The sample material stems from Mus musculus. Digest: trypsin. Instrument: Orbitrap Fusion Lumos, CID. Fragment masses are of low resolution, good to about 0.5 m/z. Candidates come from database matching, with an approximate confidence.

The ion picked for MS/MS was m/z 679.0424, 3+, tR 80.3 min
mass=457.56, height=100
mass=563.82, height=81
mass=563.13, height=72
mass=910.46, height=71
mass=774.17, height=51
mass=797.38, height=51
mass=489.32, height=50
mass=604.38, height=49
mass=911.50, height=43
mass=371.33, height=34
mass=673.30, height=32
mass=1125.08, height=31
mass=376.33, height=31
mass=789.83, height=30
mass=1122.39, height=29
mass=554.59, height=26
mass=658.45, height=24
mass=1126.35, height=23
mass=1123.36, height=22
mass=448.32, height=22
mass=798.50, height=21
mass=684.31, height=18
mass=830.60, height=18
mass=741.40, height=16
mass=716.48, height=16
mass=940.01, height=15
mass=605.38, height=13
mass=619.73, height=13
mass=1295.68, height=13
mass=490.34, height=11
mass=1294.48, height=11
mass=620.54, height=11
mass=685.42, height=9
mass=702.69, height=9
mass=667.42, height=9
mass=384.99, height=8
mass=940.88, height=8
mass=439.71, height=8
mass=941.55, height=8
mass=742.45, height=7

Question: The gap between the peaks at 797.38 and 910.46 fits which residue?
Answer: Taking the difference yields 113.08, in agreement with leucine or isoleucine (L/I), residue mass 113.08.

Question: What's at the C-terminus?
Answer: Lysine, K.

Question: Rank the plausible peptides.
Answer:
* (tmt)-VEPEILPDGDHDLK(tmt), 0.99

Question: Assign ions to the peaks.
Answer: 563.13 -> y8++; 910.46 -> b6+; 774.17 -> b12++; 797.38 -> b5+; 489.32 -> y2+; 604.38 -> y3+; 911.50 -> b6+ isotope; 371.33 -> y4++; 673.30 -> parent-H2O+++; 376.33 -> y1+; 789.83 -> y12++; 798.50 -> b5+ isotope; 684.31 -> b4+; 830.60 -> b13++; 741.40 -> y4+; 716.48 -> b11++; 605.38 -> y3+ isotope; 619.73 -> y9++; 490.34 -> y2+ isotope; 1294.48 -> b10+; 685.42 -> b4+ isotope; 667.42 -> y10-H2O++; 742.45 -> y4+ isotope

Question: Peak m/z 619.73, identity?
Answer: The peak at m/z 619.73 is the ion y9++, which here means the last 9 residues (LPDGDHDLK), charge 2+.

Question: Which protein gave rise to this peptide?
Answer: Fructose-bisphosphate aldolase C (Aldoc, P05063), residues 187 to 200; the same sequence is also encoded elsewhere (other genes: 2).

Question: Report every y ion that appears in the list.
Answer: y1, y2, y3, y4, y8, y9 and y12.

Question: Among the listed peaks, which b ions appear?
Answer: b4, b5, b6, b10, b11, b12 and b13.